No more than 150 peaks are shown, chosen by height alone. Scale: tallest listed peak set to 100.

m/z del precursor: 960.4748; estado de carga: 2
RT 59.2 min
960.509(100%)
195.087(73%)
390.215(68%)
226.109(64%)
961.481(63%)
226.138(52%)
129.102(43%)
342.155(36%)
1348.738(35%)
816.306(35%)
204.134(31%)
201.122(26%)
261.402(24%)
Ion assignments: y1-H2O (129.10), b2 (195.09), int(SL) (201.12), y2 (204.13), b3 (342.16), y3 (390.22), b7 (816.31)
Leading candidate: GHFTEEDKATITSLWGK [fairly high, 90%]
Chemical formula: C86H130N22O28; Theoretical neutral mass: 1918.9425 Da; Cleavages seen: 5 of 16; Order taken from the database: G1-H2, T4-D7, K8-L14, G16-K17

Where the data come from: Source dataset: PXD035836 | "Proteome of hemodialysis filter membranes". The specimen is from Homo sapiens. The sample: material: hemodialysis membrane eluate; clinical group: end stage renal disease; treatment: hemodialysis; extract: chaotropic buffer elution; time: day 5; method: Orbitrap Exploris 480 with FAIMS. Proteins were proteolysed with trypsin. Fragmentation technique: HCD.